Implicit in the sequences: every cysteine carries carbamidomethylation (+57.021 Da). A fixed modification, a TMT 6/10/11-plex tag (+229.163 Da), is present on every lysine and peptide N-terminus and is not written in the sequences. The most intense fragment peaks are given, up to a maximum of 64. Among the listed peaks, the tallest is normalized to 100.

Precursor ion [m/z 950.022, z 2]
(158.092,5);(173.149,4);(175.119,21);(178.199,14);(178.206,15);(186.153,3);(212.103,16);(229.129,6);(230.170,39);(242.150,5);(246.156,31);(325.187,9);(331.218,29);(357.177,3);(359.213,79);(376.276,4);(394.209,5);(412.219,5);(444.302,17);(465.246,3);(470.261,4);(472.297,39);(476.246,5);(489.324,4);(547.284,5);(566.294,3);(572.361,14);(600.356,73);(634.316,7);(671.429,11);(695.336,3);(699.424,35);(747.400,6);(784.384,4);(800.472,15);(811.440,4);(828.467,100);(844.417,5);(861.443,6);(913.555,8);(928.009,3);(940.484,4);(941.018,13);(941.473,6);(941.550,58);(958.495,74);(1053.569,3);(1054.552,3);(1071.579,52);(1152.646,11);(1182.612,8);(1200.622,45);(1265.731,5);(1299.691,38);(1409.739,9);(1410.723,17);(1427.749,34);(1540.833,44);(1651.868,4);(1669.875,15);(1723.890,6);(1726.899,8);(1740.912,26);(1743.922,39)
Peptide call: EIQVELPNLSATEAR - 0.99
PTMs: only the fixed ones
Calculated monoisotopic mass: 1898.0312 Da
Intensity explained: 86%
Protein match: Ethanolamine-phosphate phospho-lyase (Etnppl, Q8BWU8)
Residues: 461-475
Protein's organism: Mus musculus
Ion assignments:
ion	m/z
y1-NH3	158.092
y1	175.119
PN internal	212.103
y2-NH3	229.129
tag ion	230.170
IQ internal	242.150
y2	246.156
LPN internal	325.187
a1	331.218
QVE internal	357.177
b1	359.213
PNLS internal	412.219
a2	444.302
IQVE internal	470.261
b2	472.297
y4	476.246
y5	547.284
a3	572.361
b3	600.356
y6	634.316
a4	671.429
b4	699.424
y7	747.400
a5	800.472
b5-NH3	811.440
b5	828.467
y8-NH3	844.417
y8	861.443
a6	913.555
y9-H2O	940.484
precursor-H2O^2	941.018
y9-NH3	941.473
b6	941.550
y9	958.495
y10-H2O	1053.569
y10-NH3	1054.552
y10	1071.579
b8	1152.646
y11-H2O	1182.612
y11	1200.622
b9	1265.731
y12	1299.691
y13-H2O	1409.739
y13-NH3	1410.723
y13	1427.749
y14	1540.833

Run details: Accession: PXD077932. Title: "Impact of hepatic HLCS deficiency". Organism of origin: Mus musculus. Sample details: run type: fraction series; material: liver; genotype: Hlcs floxed; time: 24 h fasted; tmt mix: eGFP-injected control and iCre-injected Hlcs liver knockout; fraction: 13. Proteolysis: trypsin. The measurements used Orbitrap Fusion Lumos as the mass spectrometer and HCD for fragmentation.